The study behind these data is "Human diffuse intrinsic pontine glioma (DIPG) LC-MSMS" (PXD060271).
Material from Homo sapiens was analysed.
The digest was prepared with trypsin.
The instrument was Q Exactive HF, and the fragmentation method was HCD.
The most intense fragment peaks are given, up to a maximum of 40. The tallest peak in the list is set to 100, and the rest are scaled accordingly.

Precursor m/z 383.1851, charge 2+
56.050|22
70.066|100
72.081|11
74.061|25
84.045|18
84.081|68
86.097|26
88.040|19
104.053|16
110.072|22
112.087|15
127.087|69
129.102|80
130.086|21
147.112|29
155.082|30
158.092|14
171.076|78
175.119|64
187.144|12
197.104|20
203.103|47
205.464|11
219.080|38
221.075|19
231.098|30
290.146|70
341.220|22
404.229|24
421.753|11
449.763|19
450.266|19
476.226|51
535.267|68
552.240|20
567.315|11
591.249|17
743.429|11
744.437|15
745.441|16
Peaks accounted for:
| m/z | ion |
|---|---|
| 175.12 | y_1 |
| 404.23 | y_4 |
| 535.27 | y_5 |
| 231.10 | b_2 |
| 591.25 | b_6 |
| 158.09 | y_1-NH3 |
| 74.06 | a_1 |
| 203.10 | a_2 |
| 84.05 | E-H2O immonium |
| 104.05 | M immonium |
| 112.09 | R-NH3 immonium |
Peptide: TEMASAR
Assignment confidence: probable
Lower-ranked matches: n/a
Formula: C29H52N10O12S
Theoretical neutral mass: 764.3487 Da
Precursor mass error: +9.1 ppm
Matched intensity: 26%
Backbone bonds with an ion: 3 of 6
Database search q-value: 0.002
Protein: Ribosome biogenesis protein BOP1 (BOP1, Q14137)
Observed mass: 764.356 Da
Residues whose order the peaks leave open: T1-E2, A4-A6